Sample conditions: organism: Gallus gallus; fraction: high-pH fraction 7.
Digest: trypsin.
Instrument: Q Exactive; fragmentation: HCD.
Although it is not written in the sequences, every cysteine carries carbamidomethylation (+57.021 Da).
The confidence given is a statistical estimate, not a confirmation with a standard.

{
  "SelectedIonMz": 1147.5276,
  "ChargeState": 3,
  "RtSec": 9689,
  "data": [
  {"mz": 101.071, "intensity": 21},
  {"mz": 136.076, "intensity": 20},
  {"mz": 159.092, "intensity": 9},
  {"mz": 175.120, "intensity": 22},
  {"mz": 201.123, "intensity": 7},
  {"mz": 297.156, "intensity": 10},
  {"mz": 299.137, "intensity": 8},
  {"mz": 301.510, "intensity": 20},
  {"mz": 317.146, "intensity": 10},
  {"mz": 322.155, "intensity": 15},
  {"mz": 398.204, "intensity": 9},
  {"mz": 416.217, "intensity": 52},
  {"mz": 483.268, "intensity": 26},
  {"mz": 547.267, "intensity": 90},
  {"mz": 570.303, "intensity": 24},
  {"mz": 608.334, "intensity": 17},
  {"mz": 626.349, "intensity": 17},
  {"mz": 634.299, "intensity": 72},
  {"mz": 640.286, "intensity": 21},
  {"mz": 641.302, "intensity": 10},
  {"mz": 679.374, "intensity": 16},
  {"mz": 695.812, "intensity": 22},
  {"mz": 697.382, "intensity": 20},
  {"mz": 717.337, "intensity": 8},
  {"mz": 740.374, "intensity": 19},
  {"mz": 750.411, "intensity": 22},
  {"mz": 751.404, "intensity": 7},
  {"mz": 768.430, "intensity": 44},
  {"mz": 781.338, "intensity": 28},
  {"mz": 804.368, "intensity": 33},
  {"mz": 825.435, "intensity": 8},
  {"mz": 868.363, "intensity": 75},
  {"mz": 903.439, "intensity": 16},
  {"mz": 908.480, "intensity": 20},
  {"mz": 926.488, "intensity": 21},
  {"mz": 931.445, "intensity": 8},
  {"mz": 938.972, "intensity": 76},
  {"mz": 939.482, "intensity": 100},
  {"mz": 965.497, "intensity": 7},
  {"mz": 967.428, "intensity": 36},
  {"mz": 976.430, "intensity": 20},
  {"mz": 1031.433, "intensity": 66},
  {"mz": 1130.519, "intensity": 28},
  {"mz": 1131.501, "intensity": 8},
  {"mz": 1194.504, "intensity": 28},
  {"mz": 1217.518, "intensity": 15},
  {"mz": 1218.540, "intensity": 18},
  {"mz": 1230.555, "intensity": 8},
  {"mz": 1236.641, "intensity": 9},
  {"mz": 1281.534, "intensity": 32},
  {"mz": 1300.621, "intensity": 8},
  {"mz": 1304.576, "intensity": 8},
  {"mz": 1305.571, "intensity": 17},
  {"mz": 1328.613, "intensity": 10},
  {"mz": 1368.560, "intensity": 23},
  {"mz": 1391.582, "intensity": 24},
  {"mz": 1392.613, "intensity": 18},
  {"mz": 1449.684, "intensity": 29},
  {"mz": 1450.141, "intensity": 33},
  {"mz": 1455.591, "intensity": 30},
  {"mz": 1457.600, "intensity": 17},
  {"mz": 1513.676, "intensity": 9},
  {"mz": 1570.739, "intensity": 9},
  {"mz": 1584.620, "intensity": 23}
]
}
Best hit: VSQTPIAAGTGPNFSLSDLESSSYYSM(ox)SPGAM(ox)R (prob. 99%)
Formula: C146H226N38O54S2; Precursor error: +1.8 ppm; Intensity explained: 62%
Labelled peaks: {"immonium Q": 101.07, "immonium Y": 136.08, "y1": 175.12, "internal SL": 201.12, "b3-H2O": 297.16, "internal SQT-H2O": 299.14, "internal SQT": 317.15, "y2": 322.16, "b4-H2O": 398.20, "b4": 416.22, "y5-CH4SO": 483.27, "y5": 547.27, "y6-CH4SO": 570.30, "b6-H2O": 608.33, "b6": 626.35, "y6": 634.30, "b7-H2O": 679.37, "b7": 697.38, "y7-CH4SO": 717.34, "b8-H2O": 750.41, "b8-NH3": 751.40, "b8": 768.43, "y7": 781.34, "y8-CH4SO": 804.37, "b9": 825.44, "y8": 868.36, "b10-H2O": 908.48, "b10": 926.49, "b11-H2O": 965.50, "y9-CH4SO": 967.43, "y9": 1031.43, "y10": 1194.50, "y11": 1281.53, "y12": 1368.56, "y13": 1455.59, "y14": 1584.62}